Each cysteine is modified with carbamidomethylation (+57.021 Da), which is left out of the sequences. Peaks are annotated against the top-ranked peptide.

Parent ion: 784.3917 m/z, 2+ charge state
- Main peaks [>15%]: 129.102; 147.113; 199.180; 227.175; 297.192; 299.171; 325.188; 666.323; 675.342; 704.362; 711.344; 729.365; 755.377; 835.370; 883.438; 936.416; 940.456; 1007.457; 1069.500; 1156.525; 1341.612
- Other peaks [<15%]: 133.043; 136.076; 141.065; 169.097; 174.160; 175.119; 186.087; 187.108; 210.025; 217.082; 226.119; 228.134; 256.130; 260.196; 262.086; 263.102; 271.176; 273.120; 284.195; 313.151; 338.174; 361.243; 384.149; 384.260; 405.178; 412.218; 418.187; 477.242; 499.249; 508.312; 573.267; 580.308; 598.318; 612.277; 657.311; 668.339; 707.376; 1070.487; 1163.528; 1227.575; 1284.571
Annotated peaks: y1 = 147.113, y2 = 260.196, y3 = 361.243, y4 = 508.312, y5 = 668.339, y6 = 755.377, y8 = 883.438, y9 = 940.456, y10 = 1069.500, y11 = 1156.525, y12 = 1227.575, y13 = 1284.571, y14 = 1341.612, b2 = 227.175, b3 = 284.195, y1-H2O = 129.102, a2 = 199.180, internal GGA = 186.087, internal IGG = 228.134, internal GGAS = 273.120, internal IGGA = 299.171, imm(C(cam)) = 133.043
Peptide call: LIGGASEGGASCFTLK - secure, 99%
Mods: only the fixed ones | Chemical formula: C67H110N18O23S | Calculated monoisotopic mass: 1566.7712 Da | Precursor mass error: -1.5 ppm | Share of listed intensity explained: 46% | Cleavages seen: 13 of 15 | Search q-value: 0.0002 | Protein: aspartate--tRNA ligase (BN1205_046930, V4ZGI5) | Location: 491-506 | Protein's organism: Toxoplasma gondii | Order not fixed by the main ion series: G9-A10

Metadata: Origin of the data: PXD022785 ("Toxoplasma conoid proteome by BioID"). Source organism: Toxoplasma gondii RH. Sample conditions: strain: RH Δku80 TATi; material: tachyzoites; treatment: biotin; dose: 150 µM; time: 24 h; medium: ED1 medium in human foreskin fibroblasts; extract: streptavidin pulldown. The peptides come from proteins digested with trypsin. Mass spectrometer: Q Exactive.